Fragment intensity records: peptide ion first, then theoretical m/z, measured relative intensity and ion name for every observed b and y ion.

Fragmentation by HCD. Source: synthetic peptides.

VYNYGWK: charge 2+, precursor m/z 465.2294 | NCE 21
• (667.320, 1000) [y5]
• (830.383, 590) [y6]
• (263.139, 310) [b2]
• (553.277, 130) [y4]
• (390.214, 70) [y3]
• (377.182, 60) [b3]
• (147.113, 50) [y1]
• (415.695, 40) [y6^2]
• (333.192, 20) [y2]
• (540.245, 10) [b4]

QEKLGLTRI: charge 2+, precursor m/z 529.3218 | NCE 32
• (559.356, 1000) [y5]
• (672.440, 630) [y6]
• (800.535, 400) [y7]
• (463.775, 360) [b8^2]
• (400.771, 150) [y7^2]
• (389.251, 90) [y3]
• (502.335, 80) [y4]
• (258.108, 60) [b2]
• (929.578, 60) [y8]
• (132.102, 50) [y1]
• (499.287, 40) [b4]
• (288.203, 20) [y2]

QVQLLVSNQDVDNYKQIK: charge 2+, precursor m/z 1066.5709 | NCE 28
• (1451.713, 1000) [y12]
• (582.361, 818) [b5]
• (356.193, 636) [b3]
• (469.277, 636) [b4]
• (681.429, 545) [b6]
• (793.457, 455) [y6]
• (953.007, 455) [y16^2]
• (1550.781, 455) [y13]
• (908.484, 364) [y7]
• (228.134, 273) [b2]
• (388.255, 273) [y3]
• (1007.552, 273) [y8]
• (1122.579, 273) [y9]
• (1364.680, 273) [y11]
• (516.350, 182) [y4]
• (888.978, 182) [y15^2]
• (1250.638, 182) [y10]

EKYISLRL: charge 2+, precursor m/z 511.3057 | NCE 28
• (764.466, 1000) [y6]
• (488.319, 690) [y4]
• (601.403, 540) [y5]
• (132.102, 430) [y1]
• (421.208, 190) [b3]
• (446.784, 130) [y7^2]
• (258.145, 80) [b2]
• (401.287, 80) [y3]
• (445.758, 80) [b7^2]
• (288.203, 50) [y2]
• (534.292, 30) [b4]

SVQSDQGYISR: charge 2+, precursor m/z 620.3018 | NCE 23
• (527.252, 1000) [y9^2]
• (925.437, 780) [y8]
• (1053.496, 520) [y9]
• (187.108, 280) [b2]
• (315.166, 240) [b3]
• (595.320, 230) [y5]
• (838.405, 200) [y7]
• (723.378, 180) [y6]
• (262.151, 170) [y2]
• (375.235, 140) [y3]
• (538.298, 60) [y4]
• (517.225, 50) [b5]
• (175.119, 40) [y1]
• (402.198, 40) [b4]
• (576.786, 40) [y10^2]
• (865.369, 40) [b8]
• (978.453, 40) [b9]
• (645.284, 30) [b6]
• (702.305, 30) [b7]
• (1065.485, 20) [b10]

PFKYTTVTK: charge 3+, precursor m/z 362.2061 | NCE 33
• (248.160, 1000) [y2]
• (147.113, 550) [y1]
• (712.388, 340) [y6]
• (347.229, 270) [y3]
• (245.128, 230) [b2]
• (448.277, 230) [y4]
• (549.324, 150) [y5]
• (373.223, 130) [b3]
• (420.745, 60) [y7^2]
• (536.287, 60) [b4]
• (494.279, 40) [y8^2]
• (840.483, 40) [y7]
• (738.382, 30) [b6]
• (268.647, 20) [b4^2]
• (419.229, 20) [b7^2]
• (637.334, 20) [b5]
• (174.118, 10) [y3^2]

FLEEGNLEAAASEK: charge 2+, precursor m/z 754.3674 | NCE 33
• (261.160, 1000) [b2]
• (1247.575, 790) [y12]
• (989.490, 750) [y10]
• (705.341, 700) [y7]
• (576.299, 640) [y6]
• (1118.532, 600) [y11]
• (505.262, 450) [y5]
• (434.225, 440) [y4]
• (363.187, 380) [y3]
• (818.425, 340) [y8]
• (390.202, 250) [b3]
• (932.468, 210) [y9]
• (147.113, 140) [y1]
• (276.155, 100) [y2]
• (519.245, 50) [b4]
• (690.309, 40) [b6]
• (1360.659, 40) [y13]
• (803.393, 20) [b7]
• (624.291, 10) [y12^2]

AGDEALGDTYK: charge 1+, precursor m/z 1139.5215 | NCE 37
• (583.272, 1000) [y5]
• (411.224, 570) [y3]
• (696.356, 570) [y6]
• (444.173, 430) [b5]
• (526.251, 350) [y4]
• (767.393, 310) [y7]
• (373.135, 260) [b4]
• (310.176, 240) [y2]
• (557.257, 230) [b6]
• (244.093, 200) [b3]
• (896.436, 180) [y8]
• (147.113, 130) [y1]
• (729.305, 110) [b8]
• (830.353, 110) [b9]
• (614.278, 80) [b7]
• (993.416, 80) [b10]
• (1011.463, 80) [y9]

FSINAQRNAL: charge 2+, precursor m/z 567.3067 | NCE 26
• (786.422, 1000) [y7]
• (672.379, 430) [y6]
• (899.506, 370) [y8]
• (601.342, 340) [y5]
• (235.108, 310) [b2]
• (501.759, 250) [b9^2]
• (986.538, 230) [y9]
• (450.257, 170) [y8^2]
• (473.283, 170) [y4]
• (466.241, 130) [b8^2]
• (462.235, 70) [b4]
• (817.432, 70) [b7]
• (931.474, 70) [b8]
• (203.139, 60) [y2]
• (1002.512, 60) [b9]
• (132.102, 50) [y1]
• (533.272, 40) [b5]
• (348.192, 30) [b3]
• (393.714, 30) [y7^2]
• (317.182, 20) [y3]
• (409.219, 10) [b7^2]
• (661.330, 10) [b6]